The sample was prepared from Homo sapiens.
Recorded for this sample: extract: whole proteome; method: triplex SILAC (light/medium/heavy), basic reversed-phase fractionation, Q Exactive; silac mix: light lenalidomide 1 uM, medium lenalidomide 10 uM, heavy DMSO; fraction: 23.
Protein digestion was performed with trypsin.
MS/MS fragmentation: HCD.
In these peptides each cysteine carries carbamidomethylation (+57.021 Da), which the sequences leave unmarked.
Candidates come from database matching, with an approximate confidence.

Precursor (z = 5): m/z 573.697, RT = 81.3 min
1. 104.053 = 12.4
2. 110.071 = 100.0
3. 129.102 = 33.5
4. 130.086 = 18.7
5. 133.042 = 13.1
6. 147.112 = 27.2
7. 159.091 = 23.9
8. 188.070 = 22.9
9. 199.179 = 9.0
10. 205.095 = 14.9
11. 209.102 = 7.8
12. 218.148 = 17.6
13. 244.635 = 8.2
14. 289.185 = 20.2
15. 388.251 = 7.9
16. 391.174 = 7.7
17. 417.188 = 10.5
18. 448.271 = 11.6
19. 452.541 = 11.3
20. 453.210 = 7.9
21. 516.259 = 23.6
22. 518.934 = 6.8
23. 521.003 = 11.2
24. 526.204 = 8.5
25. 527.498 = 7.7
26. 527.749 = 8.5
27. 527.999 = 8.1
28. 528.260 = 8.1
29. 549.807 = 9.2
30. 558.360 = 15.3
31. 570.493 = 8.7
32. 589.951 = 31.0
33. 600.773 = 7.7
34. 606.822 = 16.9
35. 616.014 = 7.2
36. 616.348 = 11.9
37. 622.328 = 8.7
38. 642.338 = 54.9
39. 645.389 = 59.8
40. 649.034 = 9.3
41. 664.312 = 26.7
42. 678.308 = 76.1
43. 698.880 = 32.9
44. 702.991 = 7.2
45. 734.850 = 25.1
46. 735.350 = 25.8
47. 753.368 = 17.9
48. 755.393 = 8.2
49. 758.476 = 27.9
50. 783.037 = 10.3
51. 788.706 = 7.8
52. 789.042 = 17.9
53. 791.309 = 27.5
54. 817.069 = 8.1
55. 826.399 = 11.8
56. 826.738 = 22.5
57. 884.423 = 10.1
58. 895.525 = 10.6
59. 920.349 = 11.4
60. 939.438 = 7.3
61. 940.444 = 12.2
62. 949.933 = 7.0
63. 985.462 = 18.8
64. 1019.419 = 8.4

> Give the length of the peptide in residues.
Peptide length = 26 residues.

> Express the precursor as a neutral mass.
It is 2863.449 Da, since (m/z − 1.00728) × 5 gives that value.

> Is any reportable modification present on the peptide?
The answer is no.

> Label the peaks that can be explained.
147.112 y1
218.148 y2
289.185 y3
388.251 y4
558.360 y6
645.389 y7
758.476 y8
895.525 y9
448.271 y9²⁺
606.822 y12²⁺
642.338 y13²⁺
698.880 y14²⁺
616.014 y18³⁺
649.034 y19³⁺
417.188 b3
209.102 b3²⁺
516.259 b4
791.309 b6
920.349 b7
1019.419 b8
678.308 b11²⁺
452.541 b11³⁺
734.850 b12²⁺
884.423 b15²⁺
589.951 b15³⁺
949.933 b16²⁺
985.462 b17²⁺
702.991 b18³⁺
788.706 b21³⁺
826.399 b22³⁺
129.102 y1-H2O
130.086 y1-NH3
600.773 b10-H2O²⁺
104.053 M immonium
110.071 H immonium
133.042 C(cam) immonium
616.348 y18³⁺+i
735.350 b12²⁺+i
789.042 b21³⁺+i
826.738 b22³⁺+i

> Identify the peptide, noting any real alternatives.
{"MREVCDEVKAHLLADMAHISGLVAAK": "99%"}

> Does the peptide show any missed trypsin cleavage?
The chain stayed uncut after R2 and K9, which makes 2.

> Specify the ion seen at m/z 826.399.
m/z 826.399 is labelled b22³⁺, which refers to the first 22 residues (MREVCDEVKAHLLADMAHISGL), charge 3+.

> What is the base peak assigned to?
m/z 110.071, ion H immonium, the immonium ion of histidine.

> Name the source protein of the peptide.
Serine hydroxymethyltransferase, mitochondrial (SHMT2, P34897), residues 237 to 262.